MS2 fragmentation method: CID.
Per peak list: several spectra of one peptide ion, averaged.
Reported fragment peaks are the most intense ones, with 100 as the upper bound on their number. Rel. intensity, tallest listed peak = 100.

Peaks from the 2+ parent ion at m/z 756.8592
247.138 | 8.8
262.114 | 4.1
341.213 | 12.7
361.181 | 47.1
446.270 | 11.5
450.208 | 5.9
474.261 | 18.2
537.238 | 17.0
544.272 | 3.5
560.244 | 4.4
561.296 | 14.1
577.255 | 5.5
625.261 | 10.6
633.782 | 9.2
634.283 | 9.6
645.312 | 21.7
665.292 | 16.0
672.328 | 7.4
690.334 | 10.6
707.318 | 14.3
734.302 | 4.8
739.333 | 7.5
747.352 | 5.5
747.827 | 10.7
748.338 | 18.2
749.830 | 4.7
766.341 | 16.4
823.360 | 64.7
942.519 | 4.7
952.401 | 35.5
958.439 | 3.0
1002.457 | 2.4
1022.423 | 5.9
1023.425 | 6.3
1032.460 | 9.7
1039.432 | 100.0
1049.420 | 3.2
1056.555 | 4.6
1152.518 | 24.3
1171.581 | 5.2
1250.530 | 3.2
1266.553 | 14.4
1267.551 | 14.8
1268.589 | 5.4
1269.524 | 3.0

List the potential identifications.
VFNISEGTQSMSGR, 0.99

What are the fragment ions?
450.208: y4
537.238: y5
665.292: y6
766.341: y7
823.360: y8
952.401: y9
1039.432: y10
1152.518: y11
1266.553: y12
633.782: y12^2
707.318: y13^2
247.138: b2
361.181: b3
474.261: b4
561.296: b5
690.334: b6
747.352: b7
625.261: y12-NH3^2
544.272: b5-NH3
672.328: b6-H2O
958.439: b9-H2O
446.270: a4
748.338: prec-NH3^2
262.114: int. FN
634.283: y12^2 M+1
1267.551: y12 M+1